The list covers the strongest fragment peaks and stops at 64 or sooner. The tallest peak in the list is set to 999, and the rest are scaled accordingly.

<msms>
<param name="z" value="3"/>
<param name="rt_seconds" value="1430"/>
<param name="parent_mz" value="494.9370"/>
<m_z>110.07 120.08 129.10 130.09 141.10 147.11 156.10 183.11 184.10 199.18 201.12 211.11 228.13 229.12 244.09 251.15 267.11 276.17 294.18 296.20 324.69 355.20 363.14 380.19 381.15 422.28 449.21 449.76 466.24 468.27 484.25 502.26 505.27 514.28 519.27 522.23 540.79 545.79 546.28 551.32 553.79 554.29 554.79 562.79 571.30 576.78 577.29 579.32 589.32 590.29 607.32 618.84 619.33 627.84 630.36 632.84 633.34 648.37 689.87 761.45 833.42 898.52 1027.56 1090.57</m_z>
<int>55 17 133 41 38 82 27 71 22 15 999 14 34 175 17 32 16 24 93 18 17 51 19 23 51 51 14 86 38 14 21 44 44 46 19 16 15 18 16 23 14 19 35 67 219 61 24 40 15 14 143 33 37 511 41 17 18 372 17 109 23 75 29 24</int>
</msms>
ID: DLLNEHLPEKFK
Confidence in the match: 0.99
Other contenders: -
Modified residues: none; Elemental formula: C68H107N17O20; Monoisotopic mass: 1481.7878 Da; Precursor mass error: +0.9 ppm; Protein: Trimethylamine methyltransferase (CPZ25_014175, A0A2A5TIU4); Residues: 471-482; Protein's organism: Eubacterium maltosivorans; Observed mass: 1481.789 Da; Order not fixed by the main ion series: D1-L2
Fragment assignments: 147.11 [y1+ +K] | 294.18 [y2+ +F] | 422.28 [y3+ +K] | 551.32 [y4+ +E] | 648.37 [y5+ +P] | 324.69 [y5++] | 761.45 [y6+ +L] | 898.52 [y7+ +H] | 449.76 [y7++] | 1027.56 [y8+ +E] | 514.28 [y8++] | 571.30 [y9++ +N] | 627.84 [y10++ +L] | 229.12 [b2+ +DL] | 129.10 [y1-H2O+] | 130.09 [y1-NH3+] | 276.17 [y2-H2O+] | 630.36 [y5-H2O+] | 505.27 [y8-H2O++] | 562.79 [y9-NH3++] | 618.84 [y10-H2O++] | 619.33 [y10-NH3++] | 211.11 [b2-H2O+] | 201.12 [a2+] | 228.13 [internal LN] | 244.09 [internal NE] | 251.15 [internal HL] | 267.11 [internal EH] | 355.20 [internal PEK] | 363.14 [internal NEH-H2O] | 380.19 [internal EHL] | 381.15 [internal NEH] | 502.26 [internal PEKF] | 110.07 [imm(H)] | 120.08 [imm(F)]

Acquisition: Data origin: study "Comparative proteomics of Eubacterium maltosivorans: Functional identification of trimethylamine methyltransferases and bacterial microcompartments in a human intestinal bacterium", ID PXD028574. Sampled organism(s): Eubacterium maltosivorans. Eubacterium maltosivorans, a human gut bacterium, was grown on different quaternary amines (carnitine, choline, betaine) and a further condition to identify proteins such as trimethylamine methyltransferases and bacterial microcompartment proteins involved in their degradation. Each condition was done in two biological replicates and analysed by shotgun proteomics. Experimental condition: material: cells; medium: basal medium with 2.5 g/L peptone and 2.5 g/L yeast extract; treatment: carnitine; dose: 20 mM; time: late exponential phase. Proteins were digested with trypsin. The peptide ions were fragmented by HCD; the mass spectrometer was Orbitrap Exploris 480.